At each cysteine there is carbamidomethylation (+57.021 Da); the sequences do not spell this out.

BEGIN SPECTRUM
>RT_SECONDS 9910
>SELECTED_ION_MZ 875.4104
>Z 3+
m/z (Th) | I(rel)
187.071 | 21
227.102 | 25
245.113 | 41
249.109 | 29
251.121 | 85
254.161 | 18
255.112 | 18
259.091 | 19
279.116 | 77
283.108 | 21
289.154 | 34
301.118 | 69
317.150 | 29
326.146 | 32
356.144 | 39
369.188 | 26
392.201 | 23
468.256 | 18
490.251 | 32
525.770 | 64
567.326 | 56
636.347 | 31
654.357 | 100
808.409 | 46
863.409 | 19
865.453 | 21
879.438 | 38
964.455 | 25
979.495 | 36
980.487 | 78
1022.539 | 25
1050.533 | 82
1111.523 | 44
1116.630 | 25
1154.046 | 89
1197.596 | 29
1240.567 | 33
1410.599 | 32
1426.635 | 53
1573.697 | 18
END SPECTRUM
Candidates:
1) RPDVVSPGGNAYGEEM[Oxidation]TATCLRDL | 0.90
Formula: C108H174N32O40S2
Monoisotopic mass: 2623.2007 Da
Share of listed intensity explained: 34%
Cleavages seen: 8 of 23
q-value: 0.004
Peptide ends: one end was not made by the enzyme
Peak identities: [(254.161, "b2"), (326.146, "internal PGGN"), (369.188, "b3"), (468.256, "b4"), (490.251, "b10^2"), (525.770, "b11^2"), (567.326, "b5"), (636.347, "b6-H2O"), (654.357, "b6"), (865.453, "b9"), (979.495, "b10"), (1022.539, "a11"), (1050.533, "b11")]

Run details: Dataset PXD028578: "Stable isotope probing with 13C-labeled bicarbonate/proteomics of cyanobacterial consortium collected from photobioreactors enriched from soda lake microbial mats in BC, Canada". Recorded for this sample: organism: cyanobacterial consortium (Candidatus Phormidium alkaliphilum with heterotrophic bacteria); material: cell pellet; treatment: 13C-bicarbonate (2% 13C); setting: stirred photobioreactor, 16:8 h light:dark. enzyme=trypsin. How were the spectra acquired? On Q Exactive, using HCD.